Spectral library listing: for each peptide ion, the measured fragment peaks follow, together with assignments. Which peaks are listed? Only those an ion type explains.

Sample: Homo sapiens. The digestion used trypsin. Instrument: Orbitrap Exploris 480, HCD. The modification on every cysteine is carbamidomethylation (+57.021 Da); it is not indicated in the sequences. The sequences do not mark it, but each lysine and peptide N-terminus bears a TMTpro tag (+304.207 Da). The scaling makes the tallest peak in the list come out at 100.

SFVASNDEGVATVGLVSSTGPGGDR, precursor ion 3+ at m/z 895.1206
[120.080,23] = F immonium
[155.081,13] = internal GP
[173.092,7] = internal AT
[173.128,10] = internal TV-CO
[175.118,43] = y1
[201.123,7] = internal TV
[245.076,7] = internal DE
[302.098,10] = internal DEG
[305.214,30] = tag ion
[317.108,11] = internal SND
[388.145,9] = internal ASND
[392.246,9] = b1
[484.214,7] = y5-NH3
[501.240,18] = y5
[539.314,21] = b2
[541.235,8] = y6-NH3
[558.261,29] = y6
[638.382,74] = b3
[659.309,17] = y7
[709.419,86] = b4
[746.341,30] = y8
[796.451,30] = b5
[833.373,70] = y9
[892.481,7] = b6-H2O
[910.492,22] = b6
[932.441,48] = y10
[1025.520,25] = b7
[1045.524,21] = y11
[1102.546,100] = y12
[1154.561,18] = b8
[1201.615,23] = y13
[1211.583,52] = b9
[1302.661,23] = y14
[1310.654,17] = b10
[1373.699,22] = y15
[1381.687,9] = b11
[1464.726,7] = b12-H2O
Estimated probability: 0.99